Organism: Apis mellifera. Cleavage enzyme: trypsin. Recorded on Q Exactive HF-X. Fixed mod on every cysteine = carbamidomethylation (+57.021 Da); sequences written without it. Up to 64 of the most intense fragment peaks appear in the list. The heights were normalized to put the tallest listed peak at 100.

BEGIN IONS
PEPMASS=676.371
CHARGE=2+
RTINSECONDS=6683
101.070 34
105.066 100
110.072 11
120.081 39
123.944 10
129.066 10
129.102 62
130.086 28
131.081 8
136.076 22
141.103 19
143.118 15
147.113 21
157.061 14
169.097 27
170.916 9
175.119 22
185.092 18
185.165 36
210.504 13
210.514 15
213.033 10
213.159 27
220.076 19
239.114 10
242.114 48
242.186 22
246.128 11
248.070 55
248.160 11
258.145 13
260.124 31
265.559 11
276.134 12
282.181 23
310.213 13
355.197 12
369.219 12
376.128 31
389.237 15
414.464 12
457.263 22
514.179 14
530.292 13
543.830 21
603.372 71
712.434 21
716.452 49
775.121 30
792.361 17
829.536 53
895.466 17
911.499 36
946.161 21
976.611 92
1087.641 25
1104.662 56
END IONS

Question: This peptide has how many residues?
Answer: Residues: 11.

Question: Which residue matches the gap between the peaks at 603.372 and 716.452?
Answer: Peak-to-peak difference 113.080; matches leucine or isoleucine (L/I), residue mass 113.084.

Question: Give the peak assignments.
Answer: 147.113 y1, 389.237 y3, 603.372 y5, 716.452 y6, 829.536 y7, 976.611 y8, 1104.662 y9, 248.070 b2, 376.128 b3, 129.102 y1-18, 130.086 y1-17, 258.145 y2-18, 1087.641 y9-17, 543.830 y9-18^2, 220.076 a2, 457.263 internal TLLE, 101.070 immonium Q, 120.081 immonium F

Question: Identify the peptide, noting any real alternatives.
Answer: SCQFLITLLEK 0.99

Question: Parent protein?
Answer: CLIP domain-containing serine protease (550671, A0A7M7GM85), residues 40 to 50.